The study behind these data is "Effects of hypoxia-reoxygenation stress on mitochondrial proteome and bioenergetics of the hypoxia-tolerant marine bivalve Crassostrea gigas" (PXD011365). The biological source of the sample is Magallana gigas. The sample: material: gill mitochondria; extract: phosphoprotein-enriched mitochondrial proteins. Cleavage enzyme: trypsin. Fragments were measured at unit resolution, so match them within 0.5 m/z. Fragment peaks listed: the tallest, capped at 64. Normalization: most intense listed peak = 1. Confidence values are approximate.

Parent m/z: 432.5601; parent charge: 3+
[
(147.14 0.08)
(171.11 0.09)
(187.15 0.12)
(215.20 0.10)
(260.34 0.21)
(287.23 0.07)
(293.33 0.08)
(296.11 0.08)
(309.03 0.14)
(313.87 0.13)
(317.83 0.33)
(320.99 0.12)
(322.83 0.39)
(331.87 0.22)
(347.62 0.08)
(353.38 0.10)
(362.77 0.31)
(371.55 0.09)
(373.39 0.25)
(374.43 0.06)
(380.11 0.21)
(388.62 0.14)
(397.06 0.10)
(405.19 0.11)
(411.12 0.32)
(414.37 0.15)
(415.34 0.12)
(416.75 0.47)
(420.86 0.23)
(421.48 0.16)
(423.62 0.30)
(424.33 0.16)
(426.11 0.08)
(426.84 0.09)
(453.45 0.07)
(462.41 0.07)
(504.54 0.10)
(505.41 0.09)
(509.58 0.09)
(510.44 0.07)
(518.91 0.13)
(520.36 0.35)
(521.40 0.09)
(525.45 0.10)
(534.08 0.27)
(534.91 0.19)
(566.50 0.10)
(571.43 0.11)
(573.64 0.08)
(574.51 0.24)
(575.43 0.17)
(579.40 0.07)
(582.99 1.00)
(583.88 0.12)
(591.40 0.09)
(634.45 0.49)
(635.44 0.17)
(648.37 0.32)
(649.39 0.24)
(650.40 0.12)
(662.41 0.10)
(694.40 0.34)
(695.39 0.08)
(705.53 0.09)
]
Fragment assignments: 147.14 is y1 | 260.34 is y2 | 373.39 is y3 | 520.36 is y4 | 634.45 is y5 | 317.83 is y5^2 | 705.53 is y6 | 353.38 is y6^2 | 397.06 is y7^2 | 582.99 is y10^2 | 591.40 is b5 | 296.11 is b5^2 | 662.41 is b6 | 331.87 is b6^2 | 462.41 is b8^2 | 287.23 is b5-H2O^2 | 322.83 is b6-H2O^2 | 453.45 is b8-H2O^2 | 518.91 is y9^2 or b9^2 | 426.84 is precursor-H2O^3 | 374.43 is y3 M+1 | 521.40 is y4 M+1 | 635.44 is y5 M+1
Candidates, best first: {"MKDESANFLIK": "99%"}
Calculated mass: 1294.6591 Da | Precursor error: -0.5 ppm | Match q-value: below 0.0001 | Precursor neutral mass: 1294.658 Da | Order taken from the database: K2-E4